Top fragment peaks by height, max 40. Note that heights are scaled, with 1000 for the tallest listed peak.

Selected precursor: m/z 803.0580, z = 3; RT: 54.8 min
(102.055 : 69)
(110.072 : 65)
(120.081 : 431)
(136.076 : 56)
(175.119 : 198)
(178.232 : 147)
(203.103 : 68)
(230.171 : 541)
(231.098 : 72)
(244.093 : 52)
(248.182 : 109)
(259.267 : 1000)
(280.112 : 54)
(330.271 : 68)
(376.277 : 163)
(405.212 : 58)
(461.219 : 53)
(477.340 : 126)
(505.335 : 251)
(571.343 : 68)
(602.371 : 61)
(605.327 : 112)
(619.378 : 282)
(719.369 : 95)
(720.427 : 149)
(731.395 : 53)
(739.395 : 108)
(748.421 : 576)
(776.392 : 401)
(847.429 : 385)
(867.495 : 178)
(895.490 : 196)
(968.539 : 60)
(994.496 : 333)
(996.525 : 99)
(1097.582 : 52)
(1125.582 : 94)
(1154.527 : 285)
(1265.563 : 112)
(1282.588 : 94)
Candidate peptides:
- K(+229.16)FNEFTEQC(+57.02)FAGNSLTER, 0.95
Modifications: a TMT 6/10/11-plex tag on K1 and carbamidomethylation on C9 | Monoisotopic mass: 2406.1477 Da | Precursor mass error: +1.9 ppm | Explained intensity: 72% | Bond coverage: 13 of 17 | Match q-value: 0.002 | From protein: Uncharacterized protein YurZ (yurZ, O32166) | Taxon: Bacillus subtilis | Order not shown by the fragments: K1-F2, T6-E7, S14-L15, T16-E17
Matched peaks: 102.055 is imm E; 120.081 is imm F; 175.119 is y1; 203.103 is int TE-CO; 230.171 is tag ion; 231.098 is int TE; 244.093 is int NE; 330.271 is a1; 405.212 is y3; 477.340 is a2; 505.335 is b2; 605.327 is y5; 619.378 is b3; 719.369 is y6; 720.427 is a4; 731.395 is b4-NH3; 748.421 is b4; 776.392 is y7; 847.429 is y8; 867.495 is a5; 895.490 is b5; 994.496 is y9; 1097.582 is a7; 1125.582 is b7; 1154.527 is y10; 1265.563 is y11-NH3; 1282.588 is y11

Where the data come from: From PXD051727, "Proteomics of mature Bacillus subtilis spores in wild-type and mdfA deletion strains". Species sampled: Bacillus subtilis PY79. Experimental condition: strain: PY79; material: mature spores; extract: high pH reversed-phase peptide fraction; fraction: 4. Digestion of the proteins employed trypsin. The peptides were measured on Orbitrap Fusion.